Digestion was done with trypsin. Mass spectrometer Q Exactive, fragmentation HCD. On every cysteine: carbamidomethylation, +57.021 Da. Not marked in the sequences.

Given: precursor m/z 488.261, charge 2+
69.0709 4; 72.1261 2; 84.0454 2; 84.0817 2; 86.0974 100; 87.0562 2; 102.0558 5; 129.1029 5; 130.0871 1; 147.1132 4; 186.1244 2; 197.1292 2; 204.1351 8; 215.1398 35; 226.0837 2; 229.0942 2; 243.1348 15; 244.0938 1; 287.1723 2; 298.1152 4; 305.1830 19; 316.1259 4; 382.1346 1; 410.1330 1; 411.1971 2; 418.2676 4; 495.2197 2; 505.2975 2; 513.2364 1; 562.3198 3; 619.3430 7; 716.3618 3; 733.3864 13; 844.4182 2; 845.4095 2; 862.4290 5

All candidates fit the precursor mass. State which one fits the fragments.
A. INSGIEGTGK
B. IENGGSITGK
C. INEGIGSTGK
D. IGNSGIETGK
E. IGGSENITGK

IENGGSITGK, option B.

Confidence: 99%
Fragment matches: imm. E-H2O (84.0454) | imm. K-NH3 (84.0817) | imm. L/I (86.0974) | imm. N (87.0562) | imm. E (102.0558) | y1-H2O (129.1029) | y1-NH3 (130.0871) | y1 (147.1132) | y2-H2O (186.1244) | y2 (204.1351) | a2 (215.1398) | internal EN-H2O (226.0837) | internal NGG (229.0942) | b2 (243.1348) | internal EN (244.0938) | y3-H2O (287.1723) | y3 (305.1830) | internal NGGS (316.1259) | y4 (418.2676) | y5 (505.2975) | y6 (562.3198) | y7 (619.3430) | y8-NH3 (716.3618) | y8 (733.3864) | y9-H2O (844.4182) | y9-NH3 (845.4095) | y9 (862.4290)